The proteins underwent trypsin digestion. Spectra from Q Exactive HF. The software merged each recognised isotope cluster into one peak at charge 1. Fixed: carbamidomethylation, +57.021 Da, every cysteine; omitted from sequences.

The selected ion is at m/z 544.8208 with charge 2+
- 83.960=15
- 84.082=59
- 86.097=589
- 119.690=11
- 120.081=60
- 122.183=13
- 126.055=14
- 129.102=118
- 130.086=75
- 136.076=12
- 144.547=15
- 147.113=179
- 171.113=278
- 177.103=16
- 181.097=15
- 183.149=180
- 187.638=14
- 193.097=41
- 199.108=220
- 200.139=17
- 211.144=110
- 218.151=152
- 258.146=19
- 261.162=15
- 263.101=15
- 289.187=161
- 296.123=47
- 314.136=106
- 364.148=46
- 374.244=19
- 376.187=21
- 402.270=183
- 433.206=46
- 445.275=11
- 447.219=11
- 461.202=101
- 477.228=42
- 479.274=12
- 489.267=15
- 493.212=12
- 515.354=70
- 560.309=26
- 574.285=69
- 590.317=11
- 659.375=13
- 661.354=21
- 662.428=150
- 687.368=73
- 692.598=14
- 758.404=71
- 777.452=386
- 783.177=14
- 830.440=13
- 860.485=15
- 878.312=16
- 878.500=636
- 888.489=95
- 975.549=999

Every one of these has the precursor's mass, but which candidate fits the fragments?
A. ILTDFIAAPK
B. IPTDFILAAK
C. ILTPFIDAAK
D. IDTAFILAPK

Candidate B: IPTDFILAAK. b and y ions that find a matching peak: 3 for A, 12 for B, 4 for C and 3 for D.

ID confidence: almost certain, 99%
What each peak is:
- y9, 975.549
- y8, 878.500
- Imm-L/I, 86.097
- y7, 777.452
- int PT-CO, 171.113
- int PT, 199.108
- y4, 402.270
- a2, 183.149
- y1, 147.113
- y3, 289.187
- y2, 218.151
- y6, 662.428
- y1-H2O, 129.102
- b2, 211.144
- int PTD, 314.136
- int PTDF, 461.202
- y1-NH3, 130.086
- b6, 687.368
- y5, 515.354
- b5, 574.285
- Imm-F, 120.081
- Imm-K-NH3, 84.082
- int PTD-H2O, 296.123
- int TDF, 364.148
- int DFI, 376.187
- int FIL, 374.244
- y2-H2O, 200.139
- int DFIL, 489.267
- int DF, 263.101
- int PT-H2O, 181.097
- y8-H2O, 860.485
- a6, 659.375
- y9-H2O 2+, 479.274